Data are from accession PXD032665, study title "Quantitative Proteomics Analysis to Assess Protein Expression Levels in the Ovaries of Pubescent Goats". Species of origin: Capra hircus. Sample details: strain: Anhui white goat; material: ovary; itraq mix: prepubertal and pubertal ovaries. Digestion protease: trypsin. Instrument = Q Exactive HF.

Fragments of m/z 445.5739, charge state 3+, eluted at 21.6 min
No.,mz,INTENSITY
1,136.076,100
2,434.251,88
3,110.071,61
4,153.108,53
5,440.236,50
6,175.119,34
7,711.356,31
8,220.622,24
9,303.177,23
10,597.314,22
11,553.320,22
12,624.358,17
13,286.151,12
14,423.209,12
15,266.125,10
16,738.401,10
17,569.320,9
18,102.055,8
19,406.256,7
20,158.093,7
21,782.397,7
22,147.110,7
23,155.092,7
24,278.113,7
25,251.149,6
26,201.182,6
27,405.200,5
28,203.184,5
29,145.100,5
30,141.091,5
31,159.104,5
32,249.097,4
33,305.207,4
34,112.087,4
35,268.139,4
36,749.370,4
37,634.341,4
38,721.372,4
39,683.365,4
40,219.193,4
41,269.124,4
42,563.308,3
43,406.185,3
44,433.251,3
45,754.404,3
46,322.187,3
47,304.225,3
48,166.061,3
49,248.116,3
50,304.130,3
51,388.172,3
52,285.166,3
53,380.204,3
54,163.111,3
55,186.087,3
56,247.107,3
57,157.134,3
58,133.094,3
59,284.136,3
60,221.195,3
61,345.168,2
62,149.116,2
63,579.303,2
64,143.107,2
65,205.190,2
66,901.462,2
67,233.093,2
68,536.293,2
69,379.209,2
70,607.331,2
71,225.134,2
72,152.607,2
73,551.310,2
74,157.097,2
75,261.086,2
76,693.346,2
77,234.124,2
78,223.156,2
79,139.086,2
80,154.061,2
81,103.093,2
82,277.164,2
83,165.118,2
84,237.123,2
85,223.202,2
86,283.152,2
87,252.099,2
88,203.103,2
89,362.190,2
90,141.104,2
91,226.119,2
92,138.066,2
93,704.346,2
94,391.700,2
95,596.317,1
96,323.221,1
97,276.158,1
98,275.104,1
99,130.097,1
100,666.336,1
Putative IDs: {"[iTRAQ8plex]-EYNALHQR": "confident"}
PTMs: an iTRAQ 8-plex tag on the N-terminus; Molecular formula: C51[13C]7H91N18[15N]O17; Monoisotopic mass: 1333.7046 Da; Error: -3.5 ppm; Matched intensity: 73%; Cleavages seen: 7 of 7; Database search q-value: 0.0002; Observed mass: 1333.700 Da; Residues whose order the peaks leave open: none
Explained peaks: 102.055 = immonium E, 110.071 = immonium H, 112.087 = immonium R-NH3, 136.076 = immonium Y, 158.093 = y1-NH3+, 175.119 = y1+, 186.087 = internal NA, 220.622 = y3++, 223.156 = internal LH-CO, 251.149 = internal LH, 266.125 = internal HQ, 277.164 = y4++, 278.113 = internal YN, 285.166 = y2-H2O+, 286.151 = y2-NH3+, 303.177 = y2+, 322.187 = internal ALH, 379.209 = internal LHQ, 406.256 = a1+, 423.209 = y3-NH3+, 434.251 = b1+, 440.236 = y3+, 536.293 = y4-NH3+, 553.320 = y4+, 569.320 = a2+, 579.303 = b2-H2O+, 597.314 = b2+, 607.331 = y5-NH3+, 624.358 = y5+, 683.365 = a3+, 693.346 = b3-H2O+, 711.356 = b3+, 721.372 = y6-NH3+, 738.401 = y6+, 754.404 = a4+, 782.397 = b4+, 901.462 = y7+